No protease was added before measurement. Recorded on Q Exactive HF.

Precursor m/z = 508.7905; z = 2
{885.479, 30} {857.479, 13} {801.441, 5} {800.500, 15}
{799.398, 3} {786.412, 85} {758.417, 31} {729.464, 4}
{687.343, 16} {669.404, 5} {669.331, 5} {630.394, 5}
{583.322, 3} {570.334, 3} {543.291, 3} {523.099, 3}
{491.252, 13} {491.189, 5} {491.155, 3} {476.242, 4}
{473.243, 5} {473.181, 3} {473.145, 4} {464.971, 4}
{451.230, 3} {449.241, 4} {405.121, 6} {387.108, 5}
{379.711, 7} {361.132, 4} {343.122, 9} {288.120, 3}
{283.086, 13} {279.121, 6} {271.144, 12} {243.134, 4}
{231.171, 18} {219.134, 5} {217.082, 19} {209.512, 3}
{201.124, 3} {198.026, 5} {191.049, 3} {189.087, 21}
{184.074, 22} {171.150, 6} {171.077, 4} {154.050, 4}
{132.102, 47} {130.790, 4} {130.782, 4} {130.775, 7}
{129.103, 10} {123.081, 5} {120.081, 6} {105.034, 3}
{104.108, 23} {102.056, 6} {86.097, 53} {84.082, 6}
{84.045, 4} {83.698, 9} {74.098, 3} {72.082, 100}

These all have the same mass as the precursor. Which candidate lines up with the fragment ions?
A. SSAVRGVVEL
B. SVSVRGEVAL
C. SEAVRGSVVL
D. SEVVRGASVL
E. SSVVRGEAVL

C (SEAVRGSVVL).

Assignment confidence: high
Explained peaks: [(132.10, "y1"), (231.17, "y2"), (630.39, "y6"), (729.46, "y7"), (800.50, "y8"), (217.08, "b2"), (288.12, "b3"), (543.29, "b5"), (687.34, "b7"), (786.41, "b8"), (885.48, "b9"), (669.33, "b7-H2O"), (189.09, "a2"), (758.42, "a8"), (857.48, "a9"), (72.08, "immonium V"), (84.05, "immonium E-H2O"), (86.10, "immonium L/I"), (102.06, "immonium E")]